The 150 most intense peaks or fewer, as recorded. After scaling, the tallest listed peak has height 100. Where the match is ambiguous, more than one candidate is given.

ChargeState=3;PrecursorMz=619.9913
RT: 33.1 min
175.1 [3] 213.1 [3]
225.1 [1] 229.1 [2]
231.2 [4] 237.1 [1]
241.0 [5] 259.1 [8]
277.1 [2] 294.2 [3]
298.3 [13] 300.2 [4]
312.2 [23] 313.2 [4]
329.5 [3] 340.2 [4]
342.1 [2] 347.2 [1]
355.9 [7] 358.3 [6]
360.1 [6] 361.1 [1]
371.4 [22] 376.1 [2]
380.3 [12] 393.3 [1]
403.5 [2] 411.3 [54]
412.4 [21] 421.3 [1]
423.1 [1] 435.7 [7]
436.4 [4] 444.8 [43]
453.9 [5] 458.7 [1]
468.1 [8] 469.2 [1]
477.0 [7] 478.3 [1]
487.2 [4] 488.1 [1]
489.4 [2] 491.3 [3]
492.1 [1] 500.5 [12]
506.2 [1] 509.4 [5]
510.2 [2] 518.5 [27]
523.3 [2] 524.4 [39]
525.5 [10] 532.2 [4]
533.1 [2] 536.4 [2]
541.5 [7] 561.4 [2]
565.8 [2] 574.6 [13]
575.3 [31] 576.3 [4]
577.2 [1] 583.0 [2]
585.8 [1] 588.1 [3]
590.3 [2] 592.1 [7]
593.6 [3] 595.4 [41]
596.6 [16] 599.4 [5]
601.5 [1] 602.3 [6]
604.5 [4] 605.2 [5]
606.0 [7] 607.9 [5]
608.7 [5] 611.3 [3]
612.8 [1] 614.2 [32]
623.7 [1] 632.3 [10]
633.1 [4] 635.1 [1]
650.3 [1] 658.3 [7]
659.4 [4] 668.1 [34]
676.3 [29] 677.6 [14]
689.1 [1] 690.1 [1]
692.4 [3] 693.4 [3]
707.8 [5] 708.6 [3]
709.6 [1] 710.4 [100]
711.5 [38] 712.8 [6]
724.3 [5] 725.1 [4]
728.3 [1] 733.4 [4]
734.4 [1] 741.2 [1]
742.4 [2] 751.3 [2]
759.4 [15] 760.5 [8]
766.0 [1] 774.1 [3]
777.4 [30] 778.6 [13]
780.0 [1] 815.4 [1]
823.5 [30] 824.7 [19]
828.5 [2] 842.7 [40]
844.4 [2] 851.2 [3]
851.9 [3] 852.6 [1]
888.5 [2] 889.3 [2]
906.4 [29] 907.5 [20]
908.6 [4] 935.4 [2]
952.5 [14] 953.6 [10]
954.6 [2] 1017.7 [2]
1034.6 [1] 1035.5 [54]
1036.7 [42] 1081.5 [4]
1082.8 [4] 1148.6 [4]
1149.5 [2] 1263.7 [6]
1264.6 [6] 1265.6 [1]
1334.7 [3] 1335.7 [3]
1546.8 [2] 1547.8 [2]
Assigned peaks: 175.1 -> y1 +R, 312.2 -> y2 +H, 411.3 -> y3 +V, 524.4 -> y4 +L, 595.4 -> y5 +A, 298.3 -> y5 2+, 710.4 -> y6 +D, 823.5 -> y7 +I, 952.5 -> y8 +E, 477.0 -> y8 2+, 1081.5 -> y9 +E, 541.5 -> y9 2+, 592.1 -> y10 2+ +T, 707.8 -> y12 2+ +MT, 575.3 -> b3 +[TMT6plex]-VDM, 676.3 -> b4 +T, 777.4 -> b5 +T, 906.4 -> b6 +E, 1035.5 -> b7 +E, 518.5 -> b7 2+, 1148.6 -> b8 +I, 574.6 -> b8 2+, 1263.7 -> b9 +D, 632.3 -> b9 2+, 1334.7 -> b10 +A, 668.1 -> b10 2+, 1546.8 -> b12 +LV, 842.7 -> b13 2+ +H, 294.2 -> y2-H2O, 692.4 -> y6-H2O, 658.3 -> b4-H2O, 759.4 -> b5-H2O, 888.5 -> b6-H2O, 565.8 -> b8-H2O 2+, 614.2 -> p-H2O 3+, 525.5 -> y4 isotope, 576.3 -> b3 isotope, 711.5 -> y6 isotope, 760.5 -> b5-H2O isotope, 824.7 -> y7 isotope, 889.3 -> b6-H2O isotope, 907.5 -> b6 isotope, 953.6 -> y8 isotope, 1149.5 -> b8 isotope, 1264.6 -> b9 isotope, 1335.7 -> b10 isotope, 1547.8 -> b12 isotope
Putative peptide: [TMT6plex]-VDMTTEEIDALVHR
Confidence: 0.99
Competing matches: n/a
Elemental formula: C76[13C]4H133N20[15N]O27S
Error: +0.8 ppm
Explained intensity: 65%
Backbone bonds with an ion: 12 of 13
Taxon: Homo sapiens
Order taken from the database: V1-D2

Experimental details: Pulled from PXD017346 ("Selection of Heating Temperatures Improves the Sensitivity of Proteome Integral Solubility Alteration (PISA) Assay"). The sample was prepared from Homo sapiens. Sample conditions: material: cell line lysate. The digest was prepared with trypsin. MS2 spectra: CID, acquired on Orbitrap Fusion. Fragment masses are of low resolution, good to about 0.5 m/z.